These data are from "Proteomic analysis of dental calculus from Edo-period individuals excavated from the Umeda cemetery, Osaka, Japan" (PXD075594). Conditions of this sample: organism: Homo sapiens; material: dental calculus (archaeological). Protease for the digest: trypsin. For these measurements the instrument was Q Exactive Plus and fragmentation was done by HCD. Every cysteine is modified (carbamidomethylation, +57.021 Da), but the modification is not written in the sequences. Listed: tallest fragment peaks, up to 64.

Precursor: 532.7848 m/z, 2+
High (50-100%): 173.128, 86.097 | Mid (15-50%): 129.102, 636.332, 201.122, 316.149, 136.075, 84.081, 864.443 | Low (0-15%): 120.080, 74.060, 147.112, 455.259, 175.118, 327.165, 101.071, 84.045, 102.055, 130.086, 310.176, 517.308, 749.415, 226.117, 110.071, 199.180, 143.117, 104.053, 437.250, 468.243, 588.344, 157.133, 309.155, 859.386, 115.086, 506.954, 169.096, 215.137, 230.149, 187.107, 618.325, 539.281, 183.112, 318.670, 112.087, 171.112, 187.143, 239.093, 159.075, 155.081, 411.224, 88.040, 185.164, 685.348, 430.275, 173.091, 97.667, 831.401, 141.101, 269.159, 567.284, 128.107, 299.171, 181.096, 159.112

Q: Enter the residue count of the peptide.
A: Number of residues: 10.

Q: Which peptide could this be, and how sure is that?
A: TVDLPAGTKY
Est. probability: 0.99
Alternative assignments: -

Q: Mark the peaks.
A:
- 74.060: a1
- 84.081: Imm-K-NH3
- 86.097: Imm-L/I
- 88.040: Imm-D
- 136.075: Imm-Y
- 141.101: int PA-CO
- 159.075: int GT
- 169.096: int PA
- 173.128: a2
- 183.112: b2-H2O
- 201.122: b2
- 226.117: int PAG
- 230.149: int TK
- 310.176: y2
- 316.149: b3
- 318.670: y6++
- 327.165: int PAGT
- 411.224: y3
- 455.259: int PAGTK
- 468.243: y4
- 539.281: y5
- 618.325: y6-H2O
- 636.332: y6
- 749.415: y7
- 864.443: y8

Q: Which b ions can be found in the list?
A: b2 and b3.

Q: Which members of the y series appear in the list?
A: y2, y3, y4, y5, y6, y7 and y8.

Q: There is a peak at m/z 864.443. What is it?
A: The signal at m/z 864.443 is annotated y8: the last 8 residues (DLPAGTKY), charge 1+.

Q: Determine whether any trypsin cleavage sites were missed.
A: The enzyme failed to cut after K9, giving a count of 1.